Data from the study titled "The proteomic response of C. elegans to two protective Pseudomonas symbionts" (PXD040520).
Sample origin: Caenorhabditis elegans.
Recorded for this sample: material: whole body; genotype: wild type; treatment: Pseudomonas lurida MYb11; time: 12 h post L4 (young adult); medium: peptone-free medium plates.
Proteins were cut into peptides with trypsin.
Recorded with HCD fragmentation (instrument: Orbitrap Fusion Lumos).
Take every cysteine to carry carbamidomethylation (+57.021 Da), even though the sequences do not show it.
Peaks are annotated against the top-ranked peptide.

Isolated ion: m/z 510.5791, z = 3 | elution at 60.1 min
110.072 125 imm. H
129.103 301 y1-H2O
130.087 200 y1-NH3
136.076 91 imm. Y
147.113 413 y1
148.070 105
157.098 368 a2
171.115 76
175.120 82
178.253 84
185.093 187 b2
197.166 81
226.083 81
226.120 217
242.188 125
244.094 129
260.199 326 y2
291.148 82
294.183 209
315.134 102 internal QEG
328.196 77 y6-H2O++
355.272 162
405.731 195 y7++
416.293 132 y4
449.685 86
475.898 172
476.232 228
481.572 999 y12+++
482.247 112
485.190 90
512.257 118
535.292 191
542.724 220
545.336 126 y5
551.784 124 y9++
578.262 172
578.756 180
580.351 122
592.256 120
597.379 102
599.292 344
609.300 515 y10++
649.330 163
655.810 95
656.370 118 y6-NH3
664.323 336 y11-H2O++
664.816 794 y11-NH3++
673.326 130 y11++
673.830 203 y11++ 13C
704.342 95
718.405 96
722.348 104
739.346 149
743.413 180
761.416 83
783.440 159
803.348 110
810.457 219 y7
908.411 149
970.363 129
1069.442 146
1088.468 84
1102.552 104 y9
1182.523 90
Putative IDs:
#1 SPQDYEHQEGVLK | 99%
Chemical formula: C66H100N18O24
Explained intensity: 53%
Cleavages seen: 9 of 12
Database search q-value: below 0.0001
Protein: Calx-beta domain-containing protein (ncx-1, G5EF08)
Position in protein: 557-569
Protein's organism: Caenorhabditis elegans
Precursor neutral mass: 1528.715 Da
Stretches of unproven order: Y5-E6, H7-Q8, G10-V11
Looks chimeric with: KIIQNEGM(ox)SAM(ox)FK [z=3] - b2 242.188, y2 294.183, b3 355.272, y4 512.257, b5 597.379, y5 599.292, b7 783.440, y7 803.348